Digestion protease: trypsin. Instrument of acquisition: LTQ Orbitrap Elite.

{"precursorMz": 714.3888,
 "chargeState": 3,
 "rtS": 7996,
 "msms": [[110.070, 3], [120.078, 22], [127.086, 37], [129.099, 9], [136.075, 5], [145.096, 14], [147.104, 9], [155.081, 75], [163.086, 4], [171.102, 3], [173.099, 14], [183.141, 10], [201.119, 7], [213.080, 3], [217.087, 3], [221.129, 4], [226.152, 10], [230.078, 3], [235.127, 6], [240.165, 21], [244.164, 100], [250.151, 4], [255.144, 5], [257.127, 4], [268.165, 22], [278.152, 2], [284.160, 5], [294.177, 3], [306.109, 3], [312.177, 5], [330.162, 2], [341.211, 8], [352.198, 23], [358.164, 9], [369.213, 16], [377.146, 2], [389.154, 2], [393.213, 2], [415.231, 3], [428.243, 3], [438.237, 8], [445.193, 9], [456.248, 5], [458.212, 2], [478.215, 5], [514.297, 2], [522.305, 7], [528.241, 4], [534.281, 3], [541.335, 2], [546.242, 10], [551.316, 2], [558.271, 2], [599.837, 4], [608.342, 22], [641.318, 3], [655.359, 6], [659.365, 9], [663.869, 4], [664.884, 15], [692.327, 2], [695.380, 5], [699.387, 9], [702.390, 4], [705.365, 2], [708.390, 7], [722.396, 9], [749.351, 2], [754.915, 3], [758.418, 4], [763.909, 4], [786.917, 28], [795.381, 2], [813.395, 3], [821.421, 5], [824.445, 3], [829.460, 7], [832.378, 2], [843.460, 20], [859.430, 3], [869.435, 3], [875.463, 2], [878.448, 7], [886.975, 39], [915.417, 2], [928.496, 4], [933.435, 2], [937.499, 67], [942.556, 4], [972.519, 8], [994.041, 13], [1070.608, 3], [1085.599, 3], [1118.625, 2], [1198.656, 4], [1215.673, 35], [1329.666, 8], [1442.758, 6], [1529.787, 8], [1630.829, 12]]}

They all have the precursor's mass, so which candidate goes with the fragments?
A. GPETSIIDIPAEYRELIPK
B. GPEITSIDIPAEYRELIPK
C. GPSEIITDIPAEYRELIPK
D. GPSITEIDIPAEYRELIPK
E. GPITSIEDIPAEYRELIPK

E (GPITSIEDIPAEYRELIPK). Per candidate, the matched b and y ions number 9 for A, 9 for B, 10 for C, 11 for D and 16 for E.

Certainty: 99%
Assignments:
244.164,y2
155.081,b2
937.499,y16^2
886.975,y15^2
127.086,a2
1215.673,y10
786.917,y13^2
268.165,b3
608.342,y10^2
843.460,y14^2
369.213,b4
664.884,y11^2
994.041,y17^2
722.396,y12^2
358.164,internal-IED
445.193,internal-SIED
438.237,b5-H2O
708.390,p-H2O^3
695.380,y18^3
136.075,immonium Y
456.248,b5
928.496,y16-H2O^2
1198.656,y10-NH3
813.395,b8
551.316,b6-H2O
1118.625,y9
795.381,b8-H2O